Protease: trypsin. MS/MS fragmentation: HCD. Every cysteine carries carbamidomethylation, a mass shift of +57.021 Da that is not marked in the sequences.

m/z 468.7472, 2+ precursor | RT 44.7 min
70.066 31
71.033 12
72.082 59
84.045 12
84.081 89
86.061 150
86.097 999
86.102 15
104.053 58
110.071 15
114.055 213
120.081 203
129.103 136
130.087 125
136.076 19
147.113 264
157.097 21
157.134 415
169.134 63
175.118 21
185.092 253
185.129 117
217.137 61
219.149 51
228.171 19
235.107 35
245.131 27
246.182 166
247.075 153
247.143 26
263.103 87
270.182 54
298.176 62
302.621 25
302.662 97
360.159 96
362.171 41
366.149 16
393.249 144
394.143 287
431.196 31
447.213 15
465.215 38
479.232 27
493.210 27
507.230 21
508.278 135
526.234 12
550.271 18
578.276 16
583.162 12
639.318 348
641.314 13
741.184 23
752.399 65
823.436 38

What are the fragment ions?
{"y1+": 147.113, "y2+": 246.182, "y3+": 393.249, "y4+": 508.278, "y5+": 639.318, "y6+": 752.399, "y7+": 823.436, "b1+": 114.055, "b2+": 185.092, "b3+": 298.176, "y1-H2O+": 129.103, "y1-NH3+": 130.087, "y2-H2O+": 228.171, "b5-H2O+": 526.234, "a1+": 86.061, "a2+": 157.097, "a3+": 270.182, "int(AL-CO)": 157.134, "int(AL)": 185.129, "int(LM-CO)": 217.137, "int(FV-CO)": 219.149, "int(DF-CO)": 235.107, "int(LM)": 245.131, "int(MD)": 247.075, "int(FV)": 247.143, "int(DF)": 263.103, "int(LMD)": 360.159, "int(DFV)": 362.171, "int(MDF)": 394.143, "int(ALMD)": 431.196, "int(MDFV)": 493.210, "int(LMDF)": 507.230, "imm(V)": 72.082, "imm(K-NH3)": 84.081, "imm(L/I)": 86.097, "imm(M)": 104.053, "imm(F)": 120.081}

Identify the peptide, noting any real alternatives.
- [+42.0106]-AALMDFVK, secure